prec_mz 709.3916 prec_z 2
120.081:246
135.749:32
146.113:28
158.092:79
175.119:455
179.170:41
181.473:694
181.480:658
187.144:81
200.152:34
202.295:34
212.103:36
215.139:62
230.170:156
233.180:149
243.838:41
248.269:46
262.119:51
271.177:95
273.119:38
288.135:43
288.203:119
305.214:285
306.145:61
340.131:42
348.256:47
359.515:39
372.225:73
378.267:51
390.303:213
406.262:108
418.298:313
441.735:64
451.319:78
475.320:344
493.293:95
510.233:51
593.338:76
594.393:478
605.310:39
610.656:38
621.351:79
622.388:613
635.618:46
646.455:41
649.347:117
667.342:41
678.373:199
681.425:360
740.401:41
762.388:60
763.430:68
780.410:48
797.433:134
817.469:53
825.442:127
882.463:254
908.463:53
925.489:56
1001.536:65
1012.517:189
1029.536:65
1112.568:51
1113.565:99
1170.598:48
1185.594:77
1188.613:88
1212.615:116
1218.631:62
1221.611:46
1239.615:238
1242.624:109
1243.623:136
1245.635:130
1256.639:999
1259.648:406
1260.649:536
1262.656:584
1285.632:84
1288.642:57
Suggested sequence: (+304.21)-TSQGFGFTLR
Assignment confidence: 99%
Other contenders: none
Monoisotopic mass: 1416.7686 Da; Share of listed intensity explained: 26%; Backbone bonds with an ion: 9 of 9; Neutral mass: 1416.769 Da
Fragment assignments:
  120.081 imm F
  158.092 y1-NH3+
  175.119 y1+
  262.119 internal GFG
  271.177 y2-NH3+
  273.119 internal SQG
  288.135 internal GFT-H2O
  288.203 y2+
  305.214 tag ion
  306.145 internal GFT
  372.225 y3-NH3+
  378.267 a1+
  406.262 b1+
  493.293 b2+
  593.338 y5+
  621.351 b3+
  678.373 b4+
  740.401 y6+
  780.410 y7-NH3+
  797.433 y7+
  825.442 b5+
  882.463 b6+
  908.463 y8-NH3+
  925.489 y8+
  1001.536 a7+
  1012.517 y9+
  1029.536 b7+
  1112.568 b8-H2O+

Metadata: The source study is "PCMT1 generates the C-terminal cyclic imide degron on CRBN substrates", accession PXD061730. The study's record names Homo sapiens and Mus musculus. Experimental condition: run type: fraction series; material: hippocampus; tmt channels: wild type and Crbn knockout mice (4 each); fraction: 4. The proteins were cleaved with trypsin. The instrument in this experiment was Orbitrap Eclipse; ions were fragmented by HCD.